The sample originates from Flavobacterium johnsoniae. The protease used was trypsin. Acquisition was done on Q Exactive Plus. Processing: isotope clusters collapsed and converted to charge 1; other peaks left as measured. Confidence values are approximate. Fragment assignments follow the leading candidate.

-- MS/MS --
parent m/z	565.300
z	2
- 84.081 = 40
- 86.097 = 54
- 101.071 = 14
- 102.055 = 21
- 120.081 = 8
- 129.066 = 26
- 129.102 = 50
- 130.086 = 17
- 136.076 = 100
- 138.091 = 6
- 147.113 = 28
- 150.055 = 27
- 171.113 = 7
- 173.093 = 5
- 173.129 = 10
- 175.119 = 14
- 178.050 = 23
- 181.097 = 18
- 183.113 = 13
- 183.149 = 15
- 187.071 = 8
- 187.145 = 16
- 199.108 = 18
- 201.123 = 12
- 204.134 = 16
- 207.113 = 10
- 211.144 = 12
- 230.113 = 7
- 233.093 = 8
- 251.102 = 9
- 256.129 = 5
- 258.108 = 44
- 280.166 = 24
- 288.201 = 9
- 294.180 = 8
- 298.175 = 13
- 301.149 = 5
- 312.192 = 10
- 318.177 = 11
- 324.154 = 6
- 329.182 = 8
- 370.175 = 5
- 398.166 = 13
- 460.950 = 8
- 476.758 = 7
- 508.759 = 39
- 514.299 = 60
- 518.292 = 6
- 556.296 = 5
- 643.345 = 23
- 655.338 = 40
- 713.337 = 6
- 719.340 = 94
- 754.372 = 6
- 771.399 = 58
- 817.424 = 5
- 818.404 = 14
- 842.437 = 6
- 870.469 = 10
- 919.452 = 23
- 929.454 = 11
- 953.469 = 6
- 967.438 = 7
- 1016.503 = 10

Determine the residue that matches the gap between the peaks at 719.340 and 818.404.
The match is valine (V): gap 99.064, residue mass 99.068.

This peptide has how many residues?
Residue count: 10.

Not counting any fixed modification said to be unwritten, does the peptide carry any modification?
Yes. Mods: oxidation on M6.

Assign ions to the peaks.
y1 +K = 147.113, y6 = 719.340, y7 +V = 818.404, y8 +T = 919.452, y9 +P = 1016.503, y9(2+) = 508.759, b2 +IP = 211.144, b3 +T = 312.192, b6 +VPM(ox) = 655.338, y1-H2O = 129.102, y1-NH3 = 130.086, y9-CH4SO(2+) = 476.758, b3-H2O = 294.180, a2 = 183.149, precursor-H2O(2+) = 556.296, int. PTV-H2O = 280.166, int. PTV = 298.175, Imm-K-NH3 = 84.081, Imm-L/I = 86.097, Imm-Q = 101.071, Imm-E = 102.055

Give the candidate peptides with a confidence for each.
IPTVPM(ox)AQEK
Est. probability: 0.99

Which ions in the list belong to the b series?
b2, b3 and b6.

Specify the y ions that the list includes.
y1, y6, y7, y8 and y9.